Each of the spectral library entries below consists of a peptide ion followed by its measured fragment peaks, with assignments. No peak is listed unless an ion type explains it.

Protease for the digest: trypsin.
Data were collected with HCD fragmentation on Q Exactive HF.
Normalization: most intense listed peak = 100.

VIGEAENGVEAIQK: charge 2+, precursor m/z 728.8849
#1 (185.165,100) a_2
#2 (1244.607,86) y_12
#3 (213.159,35) b_2
#4 (744.425,28) y_7
#5 (588.339,26) y_5
#6 (1058.551,26) y_10
#7 (858.464,26) y_8
#8 (987.501,16) y_9
#9 (459.292,13) y_4
#10 (147.112,13) y_1
#11 (270.182,13) b_3
#12 (258.146,13) y_2-NH3
#13 (841.440,12) y_8-NH3
#14 (258.109,12) GEA internal
#15 (257.161,12) y_2-H2O
#16 (201.087,11) EA internal
#17 (388.256,11) y_3
#18 (275.170,10) y_2
#19 (300.156,10) IGE internal
#20 (129.102,9) y_1-H2O
#21 (240.099,9) GEA-H2O internal
P(correct): 0.99